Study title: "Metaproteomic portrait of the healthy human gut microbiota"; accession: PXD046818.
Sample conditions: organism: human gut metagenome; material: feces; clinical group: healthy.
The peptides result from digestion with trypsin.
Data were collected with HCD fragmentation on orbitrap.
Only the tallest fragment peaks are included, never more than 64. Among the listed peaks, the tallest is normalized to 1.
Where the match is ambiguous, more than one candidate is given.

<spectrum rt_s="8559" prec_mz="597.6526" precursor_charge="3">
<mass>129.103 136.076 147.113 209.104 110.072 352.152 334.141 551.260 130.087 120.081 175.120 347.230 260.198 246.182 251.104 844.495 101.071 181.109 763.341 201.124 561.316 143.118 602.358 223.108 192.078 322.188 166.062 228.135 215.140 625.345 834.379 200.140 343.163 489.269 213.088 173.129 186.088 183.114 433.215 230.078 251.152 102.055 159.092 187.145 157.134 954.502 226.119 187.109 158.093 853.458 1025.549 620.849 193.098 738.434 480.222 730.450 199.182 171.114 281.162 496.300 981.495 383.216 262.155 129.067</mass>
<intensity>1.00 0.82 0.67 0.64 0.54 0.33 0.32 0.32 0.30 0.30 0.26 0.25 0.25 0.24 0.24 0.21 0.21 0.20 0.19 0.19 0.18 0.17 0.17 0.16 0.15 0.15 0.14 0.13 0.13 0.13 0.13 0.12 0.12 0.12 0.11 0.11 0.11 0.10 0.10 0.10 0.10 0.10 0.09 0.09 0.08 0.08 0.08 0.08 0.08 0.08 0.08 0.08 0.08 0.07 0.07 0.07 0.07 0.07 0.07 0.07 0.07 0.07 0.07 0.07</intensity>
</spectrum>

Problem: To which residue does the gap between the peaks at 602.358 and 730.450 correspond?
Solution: The gap comes to 128.092. The residue that fits is lysine (K), residue mass 128.095.

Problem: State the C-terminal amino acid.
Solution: K, that is, lysine.

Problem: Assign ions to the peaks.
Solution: {"H immonium": 110.072, "y1-H2O": 129.103, "y1-NH3": 130.087, "y1": 147.113, "a2": 181.109, "b2": 209.104, "y2": 260.198, "b3": 322.188, "internal-LND": 343.163, "internal-HLND": 480.222, "y4": 489.269, "b5": 551.260, "y5": 602.358, "y11++": 620.849, "y6": 730.450, "b7": 763.341, "b8": 834.379, "y7": 844.495}

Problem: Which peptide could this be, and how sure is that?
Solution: AHLNDPDAINKLNDLK (99%)